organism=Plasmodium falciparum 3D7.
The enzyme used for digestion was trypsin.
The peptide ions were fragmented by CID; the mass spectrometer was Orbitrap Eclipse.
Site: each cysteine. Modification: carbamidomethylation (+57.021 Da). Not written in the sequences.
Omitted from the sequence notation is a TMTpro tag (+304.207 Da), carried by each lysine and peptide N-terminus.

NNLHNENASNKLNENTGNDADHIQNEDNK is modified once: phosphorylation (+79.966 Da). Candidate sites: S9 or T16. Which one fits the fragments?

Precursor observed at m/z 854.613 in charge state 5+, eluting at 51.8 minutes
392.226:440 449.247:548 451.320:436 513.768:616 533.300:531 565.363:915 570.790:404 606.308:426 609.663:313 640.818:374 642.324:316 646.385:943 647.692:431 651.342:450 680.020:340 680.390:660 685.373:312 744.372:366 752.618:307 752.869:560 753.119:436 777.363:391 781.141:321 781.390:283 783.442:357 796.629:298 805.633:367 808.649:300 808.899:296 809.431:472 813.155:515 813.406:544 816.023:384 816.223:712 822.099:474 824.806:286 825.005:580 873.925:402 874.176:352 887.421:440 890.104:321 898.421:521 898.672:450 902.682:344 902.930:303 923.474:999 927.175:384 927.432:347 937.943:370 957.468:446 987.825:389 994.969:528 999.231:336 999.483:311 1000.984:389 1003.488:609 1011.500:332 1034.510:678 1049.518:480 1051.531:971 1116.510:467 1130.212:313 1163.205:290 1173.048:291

With the modification on S9 there is a fit to y(14)++ at 937.943, y(15)++ at 994.969 and y(17)++ at 1116.510; with it on T16 there is not. The site is S9, that is, NNLHNENAS[Phospho]NKLNENTGNDADHIQNEDNK.

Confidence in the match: 95%
Assignments:
b(4)++ 392.226
b(5)++ 449.247
y(1) 451.320
b(6)++ 513.768
b(2) 533.300
y(2) 565.363
b(7)++ 570.790
b(8)++ 606.308
b(9)-H3PO4++ 640.818
b(11)+++ 642.324
b(3) 646.385
y(8)++ 651.342
b(12)+++ 680.020
y(3) 680.390
y(10)++ 744.372
b(4) 783.442
y(4) 809.431
y(13)++ 887.421
y(5) 923.474
y(14)++ 937.943
y(15)++ 994.969
y(6)-NH3 1034.510
y(6) 1051.531
y(17)++ 1116.510
y(18)++ 1173.048